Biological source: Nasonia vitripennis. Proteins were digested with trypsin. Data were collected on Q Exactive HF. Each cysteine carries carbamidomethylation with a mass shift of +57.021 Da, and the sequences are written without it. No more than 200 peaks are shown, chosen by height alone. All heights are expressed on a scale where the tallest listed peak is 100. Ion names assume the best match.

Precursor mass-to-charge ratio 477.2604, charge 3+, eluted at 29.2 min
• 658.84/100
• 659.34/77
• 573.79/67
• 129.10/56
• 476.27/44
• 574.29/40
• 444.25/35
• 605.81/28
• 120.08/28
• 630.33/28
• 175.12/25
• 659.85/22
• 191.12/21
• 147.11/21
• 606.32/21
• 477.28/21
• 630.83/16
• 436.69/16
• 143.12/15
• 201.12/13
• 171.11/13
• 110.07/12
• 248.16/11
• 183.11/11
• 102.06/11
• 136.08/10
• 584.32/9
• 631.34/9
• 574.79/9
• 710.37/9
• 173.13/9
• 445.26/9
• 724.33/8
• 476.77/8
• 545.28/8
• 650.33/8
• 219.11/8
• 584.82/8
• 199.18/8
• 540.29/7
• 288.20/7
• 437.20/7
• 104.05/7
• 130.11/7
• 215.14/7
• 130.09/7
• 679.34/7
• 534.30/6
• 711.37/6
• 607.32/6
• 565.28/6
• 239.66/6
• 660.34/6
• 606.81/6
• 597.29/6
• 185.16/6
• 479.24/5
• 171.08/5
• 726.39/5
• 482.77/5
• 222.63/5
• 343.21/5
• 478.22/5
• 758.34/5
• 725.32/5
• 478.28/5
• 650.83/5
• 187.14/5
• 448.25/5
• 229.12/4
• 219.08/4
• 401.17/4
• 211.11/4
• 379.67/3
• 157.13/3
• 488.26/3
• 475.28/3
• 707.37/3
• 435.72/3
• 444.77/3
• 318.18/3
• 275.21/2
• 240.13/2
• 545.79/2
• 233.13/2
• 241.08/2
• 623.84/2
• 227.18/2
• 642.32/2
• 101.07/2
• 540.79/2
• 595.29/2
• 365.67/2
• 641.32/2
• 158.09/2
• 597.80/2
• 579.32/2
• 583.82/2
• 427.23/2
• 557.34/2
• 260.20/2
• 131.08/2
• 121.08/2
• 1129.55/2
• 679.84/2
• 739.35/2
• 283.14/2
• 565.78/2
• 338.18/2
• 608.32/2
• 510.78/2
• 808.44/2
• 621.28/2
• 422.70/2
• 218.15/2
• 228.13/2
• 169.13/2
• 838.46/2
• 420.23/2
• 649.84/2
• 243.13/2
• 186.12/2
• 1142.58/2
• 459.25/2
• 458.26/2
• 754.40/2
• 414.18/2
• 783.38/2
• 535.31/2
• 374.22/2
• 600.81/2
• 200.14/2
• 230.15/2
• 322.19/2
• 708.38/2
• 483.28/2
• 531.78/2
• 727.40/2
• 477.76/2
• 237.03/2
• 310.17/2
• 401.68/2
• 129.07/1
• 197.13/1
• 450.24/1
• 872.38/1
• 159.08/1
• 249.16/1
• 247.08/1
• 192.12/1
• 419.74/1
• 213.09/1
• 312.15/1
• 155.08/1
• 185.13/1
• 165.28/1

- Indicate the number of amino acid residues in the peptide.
  Peptide length = 13 residues.

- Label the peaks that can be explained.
  136.08	Imm-Y
143.12	a2
158.09	y1-NH3
171.11	b2
175.12	y1
228.13	int GIG
338.18	y2
374.22	y6++
488.26	y8++
534.30	y4
535.31	y4 isotope
545.28	y9++
545.79	y9++ isotope
565.28	y10-NH3++
565.78	y10-NH3++ isotope
573.79	y10++
574.29	y10++ isotope
574.79	y10++ 2nd isotope
630.33	y11++
630.83	y11++ isotope
631.34	y11++ 2nd isotope
650.33	y12-NH3++
650.83	y12-NH3++ isotope
658.84	y12++
659.34	y12++ isotope
659.85	y12++ 2nd isotope
1129.55	y10-NH3

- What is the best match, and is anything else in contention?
  * IGIGNNNGRPVYR [almost certain, 99%]
Likely interfering peptide: AFMDRHNIPTAR [z=3] - b2 219.11, y4 444.25, y5 557.34, b5 621.28, b6 758.34, y7 808.44, b7 872.38